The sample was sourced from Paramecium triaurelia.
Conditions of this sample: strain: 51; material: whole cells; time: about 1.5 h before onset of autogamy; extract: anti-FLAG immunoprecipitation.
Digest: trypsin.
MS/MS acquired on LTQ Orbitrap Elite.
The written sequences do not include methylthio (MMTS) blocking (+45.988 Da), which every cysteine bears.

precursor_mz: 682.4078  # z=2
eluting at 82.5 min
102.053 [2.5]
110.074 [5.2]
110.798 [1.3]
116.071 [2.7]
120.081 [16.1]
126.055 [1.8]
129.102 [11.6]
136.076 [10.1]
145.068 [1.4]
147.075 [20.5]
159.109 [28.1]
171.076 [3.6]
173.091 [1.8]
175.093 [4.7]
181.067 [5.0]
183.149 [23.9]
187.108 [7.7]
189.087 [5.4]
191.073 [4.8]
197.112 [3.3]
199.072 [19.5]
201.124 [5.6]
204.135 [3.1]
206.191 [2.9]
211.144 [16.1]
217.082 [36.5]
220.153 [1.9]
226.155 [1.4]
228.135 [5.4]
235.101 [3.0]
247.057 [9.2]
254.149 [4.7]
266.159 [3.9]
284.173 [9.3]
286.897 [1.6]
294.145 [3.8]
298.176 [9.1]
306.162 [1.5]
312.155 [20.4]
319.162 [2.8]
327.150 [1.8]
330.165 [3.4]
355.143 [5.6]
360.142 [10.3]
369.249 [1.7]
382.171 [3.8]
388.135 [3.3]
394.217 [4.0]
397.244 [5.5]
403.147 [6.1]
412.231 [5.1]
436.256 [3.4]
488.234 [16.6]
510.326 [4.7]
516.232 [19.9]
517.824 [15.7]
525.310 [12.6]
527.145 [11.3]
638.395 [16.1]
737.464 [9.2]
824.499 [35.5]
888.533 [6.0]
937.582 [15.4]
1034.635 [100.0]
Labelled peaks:
284.173,y2
412.231,y3
525.310,y4
638.395,y5
737.464,y6
824.499,y7
937.582,y8
1034.635,y9
517.824,y9^2
217.082,b2
330.165,b3
129.102,y1-H2O
266.159,y2-H2O
394.217,y3-H2O
199.072,b2-H2O
312.155,b3-H2O
102.053,a1
189.087,a2
183.149,internal-IP-CO
187.108,internal-SV
201.124,internal-SI
211.144,internal-IP
298.176,internal-SIP
397.244,internal-PLSV
510.326,internal-PLSVI
110.074,immonium H
Peptide: ESIPLSVILQHK (prob. 0.45) / ESIPLSVLLQHK (prob. 0.45)
Precursor neutral mass: 1362.801 Da